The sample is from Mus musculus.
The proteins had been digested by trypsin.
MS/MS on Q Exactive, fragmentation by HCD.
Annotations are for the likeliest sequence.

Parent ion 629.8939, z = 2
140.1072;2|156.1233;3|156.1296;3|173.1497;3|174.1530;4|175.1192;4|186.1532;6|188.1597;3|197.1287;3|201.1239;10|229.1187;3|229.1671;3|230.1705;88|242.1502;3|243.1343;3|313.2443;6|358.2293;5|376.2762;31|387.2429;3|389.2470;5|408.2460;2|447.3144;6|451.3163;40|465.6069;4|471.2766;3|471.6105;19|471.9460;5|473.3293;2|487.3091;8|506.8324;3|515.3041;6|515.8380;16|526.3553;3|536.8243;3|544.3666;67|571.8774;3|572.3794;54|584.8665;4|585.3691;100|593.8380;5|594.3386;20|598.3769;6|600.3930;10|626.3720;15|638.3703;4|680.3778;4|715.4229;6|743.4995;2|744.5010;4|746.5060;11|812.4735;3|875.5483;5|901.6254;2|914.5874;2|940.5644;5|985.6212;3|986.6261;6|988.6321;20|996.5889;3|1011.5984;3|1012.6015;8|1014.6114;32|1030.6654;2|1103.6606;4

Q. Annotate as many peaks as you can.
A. [(376.2762, "y1"), (447.3144, "y2"), (544.3666, "y3"), (243.1343, "b2"), (600.3930, "b3"), (715.4229, "b4"), (812.4735, "b5"), (526.3553, "y3-18"), (230.1705, "tag ion")]

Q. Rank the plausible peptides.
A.
1) (ac)-ISK(tmt)DPAK(tmt)	0.99